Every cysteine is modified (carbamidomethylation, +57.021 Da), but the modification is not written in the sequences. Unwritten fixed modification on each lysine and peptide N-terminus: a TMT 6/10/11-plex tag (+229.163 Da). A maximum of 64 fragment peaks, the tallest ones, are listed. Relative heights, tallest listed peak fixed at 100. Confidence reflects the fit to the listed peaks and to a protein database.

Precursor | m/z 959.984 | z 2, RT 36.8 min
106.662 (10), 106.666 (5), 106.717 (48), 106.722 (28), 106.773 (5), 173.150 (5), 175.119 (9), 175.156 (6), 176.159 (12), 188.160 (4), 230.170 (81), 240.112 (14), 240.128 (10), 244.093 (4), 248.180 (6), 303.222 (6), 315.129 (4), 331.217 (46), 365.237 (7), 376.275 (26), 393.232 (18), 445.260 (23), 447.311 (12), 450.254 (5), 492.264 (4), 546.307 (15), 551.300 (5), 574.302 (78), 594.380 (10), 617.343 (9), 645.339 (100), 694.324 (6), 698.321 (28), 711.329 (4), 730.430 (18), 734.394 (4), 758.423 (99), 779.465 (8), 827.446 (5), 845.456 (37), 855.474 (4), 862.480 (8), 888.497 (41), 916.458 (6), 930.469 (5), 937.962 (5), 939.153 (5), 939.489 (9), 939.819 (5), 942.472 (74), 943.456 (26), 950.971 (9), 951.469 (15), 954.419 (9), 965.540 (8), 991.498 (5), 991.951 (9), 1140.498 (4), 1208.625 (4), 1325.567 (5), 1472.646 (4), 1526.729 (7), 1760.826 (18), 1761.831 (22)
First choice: YGTCGGEWGQFAK (prob. 0.90)
Formula: C81[13C]8H129N19[15N]2O24S
Calculated monoisotopic mass: 1917.9449 Da
Explained intensity: 21%
Backbone bonds with an ion: 9 of 12
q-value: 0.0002
Taxon: Oceanidesulfovibrio marinus
Observed mass: 1917.953 Da
Residues whose order the peaks leave open: G5-E7, G9-Q10
Fragment matches:
intact tag	230.170
a1	365.237
y1	376.275
b1	393.232
y2	447.311
b2	450.254
b3	551.300
y3	594.380
b4	711.329
y5	779.465
prec-H2O^2	950.971
prec-NH3^2	951.469
b7	954.419
y6	965.540
b8	1140.498
y9	1208.625
b10	1325.567
b11	1472.646
y12	1526.729

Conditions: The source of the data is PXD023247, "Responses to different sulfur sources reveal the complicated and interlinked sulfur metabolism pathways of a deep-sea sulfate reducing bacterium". Sample organism: Oceanidesulfovibrio marinus. Recorded for this sample: run type: fraction series; strain: CS1; material: cells. Proteins were cut into peptides with trypsin. Run on Q Exactive Plus, fragmented with HCD.